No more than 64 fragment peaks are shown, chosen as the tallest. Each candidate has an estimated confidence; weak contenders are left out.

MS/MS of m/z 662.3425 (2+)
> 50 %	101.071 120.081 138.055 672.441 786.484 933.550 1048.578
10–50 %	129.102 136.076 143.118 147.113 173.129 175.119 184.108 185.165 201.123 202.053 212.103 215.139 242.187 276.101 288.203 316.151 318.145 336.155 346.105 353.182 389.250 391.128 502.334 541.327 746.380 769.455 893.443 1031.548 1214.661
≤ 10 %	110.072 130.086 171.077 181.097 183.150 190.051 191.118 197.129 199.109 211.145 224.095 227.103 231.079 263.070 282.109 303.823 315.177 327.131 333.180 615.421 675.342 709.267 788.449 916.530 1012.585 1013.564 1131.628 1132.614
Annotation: a1 = 101.071; imm(F) = 120.081; y1 = 175.119; LT-H2O internal = 197.129; b2-CH4SO = 212.103; LT internal = 215.139; M(+15.99)D internal = 263.070; b2 = 276.101; y2 = 288.203; b3-CH4SO = 327.131; y3 = 389.250; b3 = 391.128; y4 = 502.334; y5 = 615.421; y6 = 672.441; b6 = 709.267; y7-NH3 = 769.455; y7 = 786.484; y8-NH3 = 916.530; y8 = 933.550; y9-NH3 = 1031.548; y9 = 1048.578
Peptide matches:
1) (+57.02)-AM(+15.99)DFNGILTIR 90%
Modifications: carbamidomethylation on the N-terminus and oxidation on M2; Monoisotopic mass: 1322.6653 Da; Mass error: +3.9 ppm; Cleavages seen: 9 of 10; Precursor neutral mass: 1322.670 Da; Order not fixed by the main ion series: A1-M2

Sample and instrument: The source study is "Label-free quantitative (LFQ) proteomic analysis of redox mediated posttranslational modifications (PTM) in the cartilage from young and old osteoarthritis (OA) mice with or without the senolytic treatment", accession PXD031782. The analysed material came from Mus musculus. Conditions of this sample: strain: C57BL/6; material: knee joint cartilage; health: osteoarthritis (anterior cruciate ligament transection). The enzyme used for digestion was trypsin. Acquired on Q Exactive HF.